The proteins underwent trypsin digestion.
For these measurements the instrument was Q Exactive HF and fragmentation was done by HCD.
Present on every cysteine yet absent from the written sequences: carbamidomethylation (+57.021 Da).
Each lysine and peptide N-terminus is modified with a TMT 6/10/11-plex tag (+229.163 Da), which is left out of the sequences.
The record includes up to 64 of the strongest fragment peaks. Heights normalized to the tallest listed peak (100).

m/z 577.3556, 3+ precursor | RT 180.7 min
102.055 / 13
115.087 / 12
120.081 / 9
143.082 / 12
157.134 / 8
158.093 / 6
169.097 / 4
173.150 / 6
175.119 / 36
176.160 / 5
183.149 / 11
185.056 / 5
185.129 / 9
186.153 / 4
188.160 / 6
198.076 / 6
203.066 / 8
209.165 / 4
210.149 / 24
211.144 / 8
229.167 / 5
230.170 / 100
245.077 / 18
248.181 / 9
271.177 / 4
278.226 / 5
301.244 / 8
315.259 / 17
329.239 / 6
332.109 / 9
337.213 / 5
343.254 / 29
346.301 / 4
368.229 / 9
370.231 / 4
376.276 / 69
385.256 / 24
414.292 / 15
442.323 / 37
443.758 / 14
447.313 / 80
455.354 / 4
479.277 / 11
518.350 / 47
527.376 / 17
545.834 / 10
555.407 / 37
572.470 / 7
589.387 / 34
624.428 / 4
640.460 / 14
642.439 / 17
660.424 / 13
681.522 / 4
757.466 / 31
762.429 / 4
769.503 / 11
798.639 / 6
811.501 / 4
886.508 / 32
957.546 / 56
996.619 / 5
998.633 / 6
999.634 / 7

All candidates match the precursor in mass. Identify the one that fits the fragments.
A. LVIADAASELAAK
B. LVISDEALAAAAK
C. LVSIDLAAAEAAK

LVISDEALAAAAK, option B. Matches (b and y ions) = 6 for A, 12 for B and 7 for C.

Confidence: 99%
Peaks accounted for: 102.055 is Imm-E, 115.087 is int(AA-CO), 143.082 is int(AA), 157.134 is int(AL-CO), 185.056 is int(SD-H2O), 185.129 is int(AL), 203.066 is int(SD), 230.170 is whole tag, 245.077 is int(DE), 315.259 is a(1), 332.109 is int(SDE), 343.254 is b(1), 376.276 is y(1), 442.323 is b(2), 447.313 is y(2), 518.350 is y(3), 555.407 is b(3), 589.387 is y(4), 624.428 is b(4)-H2O, 642.439 is b(4), 660.424 is y(5), 757.466 is b(5), 886.508 is b(6), 957.546 is b(7)